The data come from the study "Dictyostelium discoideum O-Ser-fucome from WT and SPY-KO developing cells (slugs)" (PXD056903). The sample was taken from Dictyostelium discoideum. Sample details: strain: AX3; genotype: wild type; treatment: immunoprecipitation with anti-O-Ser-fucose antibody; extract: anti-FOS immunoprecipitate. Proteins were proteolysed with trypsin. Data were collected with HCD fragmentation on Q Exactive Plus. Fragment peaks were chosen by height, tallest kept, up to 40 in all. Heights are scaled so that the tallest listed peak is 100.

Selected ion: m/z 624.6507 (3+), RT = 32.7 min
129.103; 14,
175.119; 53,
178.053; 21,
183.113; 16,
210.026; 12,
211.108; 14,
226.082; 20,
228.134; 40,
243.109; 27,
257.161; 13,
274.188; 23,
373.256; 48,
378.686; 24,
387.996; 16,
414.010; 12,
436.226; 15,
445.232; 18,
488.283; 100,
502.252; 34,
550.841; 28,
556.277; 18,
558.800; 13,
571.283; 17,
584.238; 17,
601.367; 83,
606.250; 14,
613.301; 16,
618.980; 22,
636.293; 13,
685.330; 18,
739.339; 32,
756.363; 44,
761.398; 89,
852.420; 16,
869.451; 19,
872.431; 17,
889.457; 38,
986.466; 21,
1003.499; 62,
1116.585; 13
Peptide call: LNSQQNALNQC[Carbamidomethyl]IDVVR
Chance of being right: 99%
Modifications: carbamidomethylation on C11 | Monoisotopic mass: 1870.9319 Da | Precursor mass error: -0.9 ppm | Intensity explained: 79% | Bond coverage: 12 of 15 | Protein match: Nuclear pore protein (nup62, Q86IX4) | Residues: 578-593 | Taxon: Dictyostelium discoideum | Neutral mass: 1870.930 Da | Residues the ladder does not order: L1-N2, S3-Q5
Assignments:
129.103; 14 (?),
175.119; 53 (y1),
178.053; 21 (?),
183.113; 16 (?),
210.026; 12 (?),
211.108; 14 (b2-NH3),
226.082; 20 (?),
228.134; 40 (b2),
243.109; 27 (QN internal),
257.161; 13 (y2-NH3),
274.188; 23 (y2),
373.256; 48 (y3),
378.686; 24 (?),
387.996; 16 (?),
414.010; 12 (?),
436.226; 15 (y7-H2O^2),
445.232; 18 (y7^2),
488.283; 100 (y4),
502.252; 34 (y8^2),
550.841; 28 (?),
556.277; 18 (?),
558.800; 13 (y9^2),
571.283; 17 (b5),
584.238; 17 (?),
601.367; 83 (y5),
606.250; 14 (?),
613.301; 16 (?),
618.980; 22 (prec-NH3^3),
636.293; 13 (?),
685.330; 18 (b6),
739.339; 32 (b7-NH3),
756.363; 44 (b7),
761.398; 89 (y6),
852.420; 16 (b8-NH3),
869.451; 19 (b8),
872.431; 17 (y7-NH3),
889.457; 38 (y7),
986.466; 21 (y8-NH3),
1003.499; 62 (y8),
1116.585; 13 (y9)